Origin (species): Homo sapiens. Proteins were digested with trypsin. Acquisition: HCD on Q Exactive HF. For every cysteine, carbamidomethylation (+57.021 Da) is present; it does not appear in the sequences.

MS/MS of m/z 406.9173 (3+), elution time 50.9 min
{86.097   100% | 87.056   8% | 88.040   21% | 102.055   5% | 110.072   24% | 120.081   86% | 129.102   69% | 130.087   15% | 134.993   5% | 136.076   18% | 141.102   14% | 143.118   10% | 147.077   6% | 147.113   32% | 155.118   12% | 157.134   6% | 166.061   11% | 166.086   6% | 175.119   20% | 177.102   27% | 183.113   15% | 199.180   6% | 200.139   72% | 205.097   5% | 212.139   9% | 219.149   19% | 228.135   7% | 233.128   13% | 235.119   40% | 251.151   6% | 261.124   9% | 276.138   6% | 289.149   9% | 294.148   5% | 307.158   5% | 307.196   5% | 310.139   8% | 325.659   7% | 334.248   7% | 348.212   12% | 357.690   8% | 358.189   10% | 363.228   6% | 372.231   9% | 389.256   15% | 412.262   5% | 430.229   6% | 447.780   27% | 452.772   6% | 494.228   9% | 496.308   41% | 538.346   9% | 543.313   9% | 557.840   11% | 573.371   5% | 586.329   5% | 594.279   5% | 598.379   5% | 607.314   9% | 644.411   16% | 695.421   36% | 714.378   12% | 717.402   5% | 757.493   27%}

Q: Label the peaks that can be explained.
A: y1 = 147.113, y5 = 573.371, y6 = 644.411, y7 = 757.493, y8++ = 447.780, y9++ = 496.308, b2 = 228.135, b7 = 717.402, y1-H2O = 129.102, y1-NH3 = 130.087, a1 = 87.056, a2 = 200.139, imm. L/I = 86.097, imm. H = 110.072

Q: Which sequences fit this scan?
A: NIPHLAANLKK
Confidence in the match: 99%

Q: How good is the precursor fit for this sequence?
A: Computed m/z 406.9154, giving +4.6 ppm error.